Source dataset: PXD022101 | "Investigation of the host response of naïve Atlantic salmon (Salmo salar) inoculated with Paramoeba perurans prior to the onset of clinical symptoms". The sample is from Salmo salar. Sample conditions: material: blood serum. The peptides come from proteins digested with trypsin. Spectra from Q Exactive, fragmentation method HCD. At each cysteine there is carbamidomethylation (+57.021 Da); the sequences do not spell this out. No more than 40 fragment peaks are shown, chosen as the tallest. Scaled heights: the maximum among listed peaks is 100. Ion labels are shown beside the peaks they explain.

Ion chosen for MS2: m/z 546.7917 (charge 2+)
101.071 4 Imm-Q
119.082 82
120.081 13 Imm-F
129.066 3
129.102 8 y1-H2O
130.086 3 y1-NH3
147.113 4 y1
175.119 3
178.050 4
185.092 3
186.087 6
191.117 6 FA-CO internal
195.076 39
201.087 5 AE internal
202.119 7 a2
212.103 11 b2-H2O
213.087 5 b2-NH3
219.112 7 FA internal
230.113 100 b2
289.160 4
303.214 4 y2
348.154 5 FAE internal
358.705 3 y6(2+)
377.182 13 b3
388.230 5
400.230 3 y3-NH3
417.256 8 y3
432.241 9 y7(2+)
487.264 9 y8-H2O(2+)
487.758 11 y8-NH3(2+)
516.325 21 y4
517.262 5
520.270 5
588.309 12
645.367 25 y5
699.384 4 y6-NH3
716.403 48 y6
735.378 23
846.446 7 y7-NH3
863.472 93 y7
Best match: TQFAEVNRK (prob. 0.99)
Elemental formula: C47H77N15O15; Calculated mass: 1091.5724 Da; Precursor mass error: -3.2 ppm; Intensity explained: 69%; Backbone bonds with an ion: 7 of 8; Source protein: EGF-like domain-containing protein (LOC106606371, A0A1S3S0Q1); Protein's organism: Salmo salar; Stretches of unproven order: T1-Q2